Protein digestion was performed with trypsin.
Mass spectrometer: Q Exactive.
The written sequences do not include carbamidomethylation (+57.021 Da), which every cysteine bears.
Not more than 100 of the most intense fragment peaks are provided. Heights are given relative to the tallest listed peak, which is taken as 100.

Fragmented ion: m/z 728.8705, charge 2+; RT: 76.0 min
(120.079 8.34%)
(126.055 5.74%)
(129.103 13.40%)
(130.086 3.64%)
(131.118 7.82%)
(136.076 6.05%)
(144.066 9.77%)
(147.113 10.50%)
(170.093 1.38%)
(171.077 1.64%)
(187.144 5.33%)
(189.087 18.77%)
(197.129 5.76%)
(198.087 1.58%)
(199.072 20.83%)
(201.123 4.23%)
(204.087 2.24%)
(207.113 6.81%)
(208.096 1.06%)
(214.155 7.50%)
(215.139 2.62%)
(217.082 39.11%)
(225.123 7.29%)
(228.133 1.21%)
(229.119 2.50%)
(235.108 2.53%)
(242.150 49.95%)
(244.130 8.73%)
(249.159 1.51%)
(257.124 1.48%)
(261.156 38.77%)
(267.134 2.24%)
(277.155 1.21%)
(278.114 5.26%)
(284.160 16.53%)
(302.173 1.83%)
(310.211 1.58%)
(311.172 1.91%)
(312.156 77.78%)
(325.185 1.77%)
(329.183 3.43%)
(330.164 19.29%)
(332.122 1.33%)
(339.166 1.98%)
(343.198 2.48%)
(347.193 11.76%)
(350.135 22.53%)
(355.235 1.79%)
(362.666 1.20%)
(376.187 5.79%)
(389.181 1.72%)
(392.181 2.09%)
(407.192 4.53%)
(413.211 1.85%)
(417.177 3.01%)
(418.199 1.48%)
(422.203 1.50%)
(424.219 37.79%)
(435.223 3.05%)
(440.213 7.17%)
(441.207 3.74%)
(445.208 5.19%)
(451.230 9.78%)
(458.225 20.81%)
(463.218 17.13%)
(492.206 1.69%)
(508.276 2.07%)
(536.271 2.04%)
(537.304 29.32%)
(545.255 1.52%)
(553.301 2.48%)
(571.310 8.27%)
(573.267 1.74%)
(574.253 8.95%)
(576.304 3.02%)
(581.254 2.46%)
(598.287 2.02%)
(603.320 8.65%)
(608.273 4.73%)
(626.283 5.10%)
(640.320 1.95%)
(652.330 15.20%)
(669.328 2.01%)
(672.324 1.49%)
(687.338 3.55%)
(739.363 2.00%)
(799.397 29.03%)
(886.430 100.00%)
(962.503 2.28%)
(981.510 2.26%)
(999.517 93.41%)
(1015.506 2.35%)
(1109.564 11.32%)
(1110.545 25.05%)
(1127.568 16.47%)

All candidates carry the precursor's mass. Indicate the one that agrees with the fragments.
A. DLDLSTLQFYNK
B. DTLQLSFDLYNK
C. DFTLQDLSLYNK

B (DTLQLSFDLYNK).

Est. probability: 99%
Annotation: 147.11 [y1], 261.16 [y2], 424.22 [y3], 537.30 [y4], 652.33 [y5], 799.40 [y6], 886.43 [y7], 999.52 [y8], 1127.57 [y9], 217.08 [b2], 330.16 [b3], 458.23 [b4], 571.31 [b5], 129.10 [y1-H2O], 130.09 [y1-NH3], 244.13 [y2-NH3], 407.19 [y3-NH3], 981.51 [y8-H2O], 1109.56 [y9-H2O], 1110.55 [y9-NH3], 199.07 [b2-H2O], 312.16 [b3-H2O], 440.21 [b4-H2O], 553.30 [b5-H2O], 1015.51 [b9-H2O], 189.09 [a2], 302.17 [a3], 187.14 [int TL-CO], 197.13 [int TL-H2O], 201.12 [int LS], 207.11 [int SF-CO], 214.16 [int LQ-CO], 215.14 [int TL], 229.12 [int DL], 235.11 [int SF], 242.15 [int LQ], 249.16 [int LY-CO], 277.16 [int LY], 278.11 [int YN], 311.17 [int QLS-H2O], 325.19 [int TLQ-H2O], 329.18 [int QLS], 332.12 [int SFD-H2O], 343.20 [int TLQ], 350.14 [int SFD], 355.24 [int LQL], 376.19 [int FDL], 392.18 [int DLY], 463.22 [int LSFD], 120.08 [F immonium], 136.08 [Y immonium]